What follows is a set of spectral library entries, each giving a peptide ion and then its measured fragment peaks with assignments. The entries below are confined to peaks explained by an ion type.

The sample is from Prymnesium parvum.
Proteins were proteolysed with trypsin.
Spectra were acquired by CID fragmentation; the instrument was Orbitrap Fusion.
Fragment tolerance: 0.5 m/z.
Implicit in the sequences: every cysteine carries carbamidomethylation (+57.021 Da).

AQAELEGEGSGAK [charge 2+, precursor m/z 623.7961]
183.1 / 11 = b(2)-NH3;
200.0 / 21 = b(2);
271.0 / 7 = b(3);
400.2 / 23 = b(4);
513.3 / 17 = b(5);
579.5 / 12 = y(12)-H2O^2+;
605.3 / 100 = y(7);
614.9 / 52 = precursor-H2O^2+;
642.4 / 23 = b(6);
734.2 / 38 = y(8);
847.5 / 42 = y(9);
972.3 / 9 = b(10);
976.5 / 18 = y(10);
1047.5 / 89 = y(11);
1082.6 / 6 = b(12)-H2O
Confidence: 99%

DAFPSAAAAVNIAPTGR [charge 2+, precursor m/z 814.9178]
414.2 / 8 = y(8)^2+ or b(4)-NH3;
430.2 / 100 = y(4);
431.3 / 38 = y(4) 13C;
501.3 / 52 = y(5);
614.5 / 6 = y(6);
632.3 / 8 = a(7);
648.3 / 13 = y(14)^2+;
703.4 / 8 = a(8);
728.5 / 17 = y(7);
731.5 / 8 = b(8);
827.4 / 14 = y(8);
898.4 / 13 = y(9);
901.5 / 13 = b(10);
969.5 / 6 = y(10);
998.4 / 20 = b(11)-NH3;
999.6 / 12 = b(11)-NH3 13C;
1128.6 / 8 = b(12);
1182.6 / 15 = b(13)-NH3;
1183.7 / 8 = b(13)-NH3 13C;
1199.6 / 28 = b(13);
1296.7 / 11 = b(14)
Confidence: 99%

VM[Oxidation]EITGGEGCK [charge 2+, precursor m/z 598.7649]
247.1 / 30 = b(2);
364.2 / 15 = y(3);
376.1 / 31 = b(3);
461.3 / 15 = a(4);
489.4 / 37 = b(4);
549.2 / 24 = y(10)^2+;
550.3 / 13 = y(5);
572.3 / 11 = b(5)-H2O;
589.8 / 56 = precursor-H2O^2+;
607.2 / 42 = y(6);
647.3 / 5 = b(6);
708.3 / 83 = y(7);
821.4 / 30 = y(8);
833.4 / 7 = b(8);
950.5 / 100 = y(9);
1050.5 / 6 = b(10)
Confidence: 99%